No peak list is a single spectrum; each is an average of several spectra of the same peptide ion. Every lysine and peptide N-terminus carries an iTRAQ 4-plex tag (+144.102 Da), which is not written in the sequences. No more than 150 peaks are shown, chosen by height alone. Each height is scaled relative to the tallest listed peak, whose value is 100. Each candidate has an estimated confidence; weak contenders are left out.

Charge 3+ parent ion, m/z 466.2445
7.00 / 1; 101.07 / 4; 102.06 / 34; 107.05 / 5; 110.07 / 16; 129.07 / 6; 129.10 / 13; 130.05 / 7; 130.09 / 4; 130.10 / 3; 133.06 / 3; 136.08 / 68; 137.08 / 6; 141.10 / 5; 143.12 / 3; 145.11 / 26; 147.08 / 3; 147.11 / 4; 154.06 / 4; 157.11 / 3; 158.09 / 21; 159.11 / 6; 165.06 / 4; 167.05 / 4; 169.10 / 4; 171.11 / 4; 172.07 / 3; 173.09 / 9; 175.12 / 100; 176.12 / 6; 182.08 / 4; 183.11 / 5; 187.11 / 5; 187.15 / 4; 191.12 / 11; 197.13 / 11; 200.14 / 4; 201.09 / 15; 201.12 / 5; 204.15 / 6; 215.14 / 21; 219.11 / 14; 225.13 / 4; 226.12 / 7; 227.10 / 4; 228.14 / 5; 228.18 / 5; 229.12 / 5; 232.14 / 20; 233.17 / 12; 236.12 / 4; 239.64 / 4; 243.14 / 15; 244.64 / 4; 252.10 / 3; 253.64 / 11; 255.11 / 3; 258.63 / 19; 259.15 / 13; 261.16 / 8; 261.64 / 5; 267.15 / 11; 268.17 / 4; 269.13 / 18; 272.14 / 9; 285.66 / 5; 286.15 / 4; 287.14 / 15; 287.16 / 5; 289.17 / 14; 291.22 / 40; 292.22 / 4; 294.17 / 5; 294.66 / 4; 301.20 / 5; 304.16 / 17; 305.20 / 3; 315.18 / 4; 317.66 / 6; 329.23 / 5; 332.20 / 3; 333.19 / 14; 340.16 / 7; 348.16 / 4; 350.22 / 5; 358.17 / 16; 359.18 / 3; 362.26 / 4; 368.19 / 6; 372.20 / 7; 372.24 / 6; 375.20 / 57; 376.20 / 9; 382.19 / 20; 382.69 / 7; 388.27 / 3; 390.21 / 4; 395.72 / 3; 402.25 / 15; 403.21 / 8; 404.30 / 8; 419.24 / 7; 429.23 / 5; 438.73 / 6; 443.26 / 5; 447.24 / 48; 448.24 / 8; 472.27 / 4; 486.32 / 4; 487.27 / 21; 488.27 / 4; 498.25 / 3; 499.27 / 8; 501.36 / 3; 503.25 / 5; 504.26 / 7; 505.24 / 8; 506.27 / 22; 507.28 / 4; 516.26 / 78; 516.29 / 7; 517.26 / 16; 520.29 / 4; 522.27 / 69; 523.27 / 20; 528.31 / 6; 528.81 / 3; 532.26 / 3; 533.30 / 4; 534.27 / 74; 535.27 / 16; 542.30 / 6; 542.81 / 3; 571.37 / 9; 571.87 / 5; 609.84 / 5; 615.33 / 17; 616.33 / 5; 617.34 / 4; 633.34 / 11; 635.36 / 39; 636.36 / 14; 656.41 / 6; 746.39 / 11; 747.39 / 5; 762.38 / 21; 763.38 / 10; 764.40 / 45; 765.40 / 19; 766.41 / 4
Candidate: STNSVELFAER
How sure: high
Elemental formula: C57[13C]3H97N16[15N]O21
Calculated mass: 1395.7116 Da
Intensity explained: 64%
Bonds covered: 10 of 10
What each peak is: 175.12 = y1, 516.26 = b4-H2O, 534.27 = b4, 522.27 = y4, 375.20 = y3, 447.24 = b3, 764.40 = y6, 635.36 = y5, 102.06 = imm E, 145.11 = whole tag, 506.27 = a4, 215.14 = internal EL-CO, 762.38 = b6, 158.09 = y1-NH3, 232.14 = b1, 523.27 = y4 isotope, 765.40 = y6 isotope, 615.33 = b5-H2O, 304.16 = y2, 535.27 = b4 isotope, 358.17 = y3-NH3, 517.26 = b4-H2O isotope, 243.14 = internal EL, 287.14 = y2-NH3, 201.09 = internal AE, 636.36 = y5 isotope, 219.11 = internal FA, 333.19 = b2, 233.17 = internal LF-CO, 191.12 = internal FA-CO, 746.39 = y6-H2O, 633.34 = b5, 763.38 = b6 isotope, 376.20 = y3 isotope, 173.09 = internal AE-CO, 448.24 = b3 isotope, 261.16 = internal LF, 505.24 = y4-NH3, 504.26 = y4-H2O, 419.24 = a3, 372.20 = internal ELF-H2O, 159.11 = internal SV-CO, 176.12 = y1 isotope, 204.15 = a1, 261.64 = y4²⁺, 429.23 = b3-H2O, 201.12 = internal VE-CO, 229.12 = internal VE, 747.39 = y6-H2O isotope, 187.11 = internal SV, 616.33 = b5-H2O isotope, 169.10 = internal SV-H2O, 348.16 = internal FAE, 225.13 = internal EL-H2O, 286.15 = y2-H2O, 507.28 = a4 isotope, 390.21 = internal ELF, 766.41 = y6 2nd isotope, 315.18 = b2-H2O, 617.34 = y5-H2O, 305.20 = a2, 157.11 = y1-H2O, 359.18 = y3-NH3 isotope, 332.20 = internal LFA

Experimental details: The sample is from Plasmodium falciparum. Peptides were fragmented with HCD.